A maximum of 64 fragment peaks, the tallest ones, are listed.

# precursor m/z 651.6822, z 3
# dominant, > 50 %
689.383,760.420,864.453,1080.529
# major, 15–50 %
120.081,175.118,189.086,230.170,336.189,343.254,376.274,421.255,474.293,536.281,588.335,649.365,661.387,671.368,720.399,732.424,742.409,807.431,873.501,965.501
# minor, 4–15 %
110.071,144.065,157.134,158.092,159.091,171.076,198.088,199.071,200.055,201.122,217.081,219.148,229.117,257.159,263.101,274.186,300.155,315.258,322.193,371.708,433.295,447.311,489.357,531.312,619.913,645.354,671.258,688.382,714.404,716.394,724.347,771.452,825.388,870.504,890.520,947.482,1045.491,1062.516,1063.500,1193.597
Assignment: [TMT6plex]-LMGGTALN[Deamidated]TGSALDFVR
Chance of being right: 99%
Mods: a TMT 6/10/11-plex tag on the N-terminus and deamidation on N8 | Chemical formula: C82[13C]4H142N21[15N]O27S | Calculated mass: 1952.0240 Da | Precursor mass error: +0.4 ppm | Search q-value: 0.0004 | Protein: Collagen alpha-3(VI) chain (COL6A3, P15989) | Protein positions: 516-532 | Protein's organism: Gallus gallus | Stretches of unproven order: none
Annotation:
120.081: imm F
158.092: y1-NH3
175.118: y1
189.086: N[Deamidated]T-CO internal
199.071: N[Deamidated]T-H2O internal
201.122: LN[Deamidated]-CO internal
217.081: N[Deamidated]T internal
229.117: LN[Deamidated] internal
230.170: tag ion
257.159: y2-NH3
263.101: DF internal
274.186: y2
300.155: ALN[Deamidated] internal
315.258: a1
343.254: b1
421.255: y3
474.293: b2
531.312: b3
536.281: y4
588.335: b4
649.365: y5
661.387: a5
671.368: b5-H2O
689.383: b5
720.399: y6
732.424: a6
742.409: b6-H2O
760.420: b6
807.431: y7
864.453: y8
873.501: b7
947.482: y9-H2O
965.501: y9
1062.516: y10-H2O
1063.500: y10-NH3
1080.529: y10

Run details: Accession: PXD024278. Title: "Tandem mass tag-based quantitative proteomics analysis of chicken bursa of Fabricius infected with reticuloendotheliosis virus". The sample was prepared from Gallus gallus. Sample details: strain: specific-pathogen-free chicken; material: bursa of Fabricius; fraction: 5. Protein digestion was performed with trypsin. Acquisition details: instrument Q Exactive Plus, fragmentation HCD.